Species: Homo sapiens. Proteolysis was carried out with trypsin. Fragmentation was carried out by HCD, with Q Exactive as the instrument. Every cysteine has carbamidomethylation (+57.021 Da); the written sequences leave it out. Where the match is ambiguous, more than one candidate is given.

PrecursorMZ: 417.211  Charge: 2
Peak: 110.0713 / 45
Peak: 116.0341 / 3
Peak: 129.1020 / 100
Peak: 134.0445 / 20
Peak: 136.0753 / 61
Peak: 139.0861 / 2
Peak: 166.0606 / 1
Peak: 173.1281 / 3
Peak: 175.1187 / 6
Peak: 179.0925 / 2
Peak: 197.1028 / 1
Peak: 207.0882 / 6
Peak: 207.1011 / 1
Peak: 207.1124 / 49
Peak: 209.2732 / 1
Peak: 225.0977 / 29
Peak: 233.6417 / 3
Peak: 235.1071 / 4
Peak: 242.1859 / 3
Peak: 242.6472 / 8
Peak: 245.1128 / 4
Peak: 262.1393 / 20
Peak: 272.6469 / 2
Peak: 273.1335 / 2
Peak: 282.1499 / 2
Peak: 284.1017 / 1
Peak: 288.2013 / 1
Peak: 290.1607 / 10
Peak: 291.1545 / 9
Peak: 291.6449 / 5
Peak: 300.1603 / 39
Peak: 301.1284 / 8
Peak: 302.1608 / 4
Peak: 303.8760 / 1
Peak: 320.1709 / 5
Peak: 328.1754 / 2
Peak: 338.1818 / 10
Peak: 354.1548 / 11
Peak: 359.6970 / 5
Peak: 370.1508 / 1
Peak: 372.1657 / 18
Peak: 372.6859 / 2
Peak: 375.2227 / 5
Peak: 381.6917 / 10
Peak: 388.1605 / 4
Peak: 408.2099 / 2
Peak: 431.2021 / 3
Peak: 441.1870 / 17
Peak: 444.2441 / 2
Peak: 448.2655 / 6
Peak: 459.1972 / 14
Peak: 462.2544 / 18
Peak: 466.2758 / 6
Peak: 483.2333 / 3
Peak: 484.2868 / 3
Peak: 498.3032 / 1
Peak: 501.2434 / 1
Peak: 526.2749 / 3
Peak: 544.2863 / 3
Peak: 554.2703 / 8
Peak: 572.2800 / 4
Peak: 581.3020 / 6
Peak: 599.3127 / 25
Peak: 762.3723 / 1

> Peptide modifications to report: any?
No, none.

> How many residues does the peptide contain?
It has 7 residues.

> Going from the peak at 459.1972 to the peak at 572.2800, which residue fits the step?
The difference is 113.0828, which corresponds to leucine or isoleucine (L/I), residue mass 113.0841.

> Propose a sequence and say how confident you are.
1. AYHSLKD (0.99)

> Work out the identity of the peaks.
y1 = 134.0445 | y2 = 262.1393 | y3 = 375.2227 | y4 = 462.2544 | y5 = 599.3127 | y5(2+) = 300.1603 | y6 = 762.3723 | y6(2+) = 381.6917 | b2 = 235.1071 | b3 = 372.1657 | b4 = 459.1972 | b5 = 572.2800 | y1-18 = 116.0341 | y2-17 = 245.1128 | y4-18 = 444.2441 | y5-18 = 581.3020 | y5-18(2+) = 291.1545 | y5-17(2+) = 291.6449 | y6-18(2+) = 372.6859 | b3-18 = 354.1548 | b4-18 = 441.1870 | b5-18 = 554.2703 | a2 = 207.1124 | a4 = 431.2021 | a5 = 544.2863 | int. HS-28 = 197.1028 | int. HS-18 = 207.0882 | int. HS = 225.0977 | int. LK = 242.1859 | int. YH-28 = 273.1335 | int. YH = 301.1284 | int. HSL-18 = 320.1709 | int. HSL = 338.1818 | int. YHS-18 = 370.1508 | int. YHS = 388.1605 | int. HSLK = 466.2758 | int. YHSL = 501.2434 | imm(H) = 110.0713 | imm(Y) = 136.0753

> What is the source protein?
Plakophilin-2 (PKP2, Q99959), residues 875 to 881.

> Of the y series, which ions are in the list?
y1, y2, y3, y4, y5 and y6.